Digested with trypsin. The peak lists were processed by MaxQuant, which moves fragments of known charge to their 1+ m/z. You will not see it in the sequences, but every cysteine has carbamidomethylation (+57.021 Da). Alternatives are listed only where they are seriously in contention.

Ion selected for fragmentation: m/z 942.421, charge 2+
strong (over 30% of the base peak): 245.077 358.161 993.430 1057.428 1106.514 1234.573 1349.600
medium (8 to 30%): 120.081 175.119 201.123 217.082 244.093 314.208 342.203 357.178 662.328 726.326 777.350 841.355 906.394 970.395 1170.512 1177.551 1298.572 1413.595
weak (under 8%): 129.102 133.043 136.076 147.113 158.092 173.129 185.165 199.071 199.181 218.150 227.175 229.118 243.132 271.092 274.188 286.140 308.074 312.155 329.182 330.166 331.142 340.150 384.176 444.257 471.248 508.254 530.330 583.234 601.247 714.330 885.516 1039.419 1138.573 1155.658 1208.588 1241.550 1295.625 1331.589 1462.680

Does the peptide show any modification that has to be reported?
Yes (oxidation on M15).

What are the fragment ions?
  175.119 y1 +R
  274.188 y2 +V
  508.254 y4 +SM[+15.9949]
  726.326 y6 +SM
  841.355 y7 +D
  970.395 y8 +E
  1057.428 y9 +S
  1170.512 y10 +L
  1241.550 y11 +A
  1298.572 y12 +G
  1413.595 y13 +D
  245.077 b2 +DE
  358.161 b3 +L
  471.248 b4 +L
  714.330 b7 +DGA
  158.092 y1-NH3
  444.257 y4-CH4SO
  662.328 y6-CH4SO
  777.350 y7-CH4SO
  906.394 y8-CH4SO
  993.430 y9-CH4SO
  1039.419 y9-H2O
  1106.514 y10-CH4SO
  1177.551 y11-CH4SO
  1234.573 y12-CH4SO
  1349.600 y13-CH4SO
  1462.680 y14-CH4SO
  340.150 b3-H2O
  217.082 a2
  330.166 a3
  173.129 internal LS-CO
  199.181 internal LL-CO
  201.123 internal LS
  227.175 internal LL
  229.118 internal LD
  243.132 internal EL
  244.093 internal DGA
  286.140 internal LDG
  329.182 internal GALS
  342.203 internal LLD
  357.178 internal LDGA

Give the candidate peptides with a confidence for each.
1) DELLDGALSEDSMSM[+15.9949]VR	90%
2) DELLDGALSEDSM[+15.9949]SMVR	5%

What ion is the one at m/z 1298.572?
That peak, m/z 1298.572, is y12: the last 12 residues (GALSEDSMSMVR), charge 1+.

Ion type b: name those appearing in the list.
b2, b3, b4 and b7.

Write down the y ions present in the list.
y1, y2, y4, y6, y7, y8, y9, y10, y11, y12 and y13.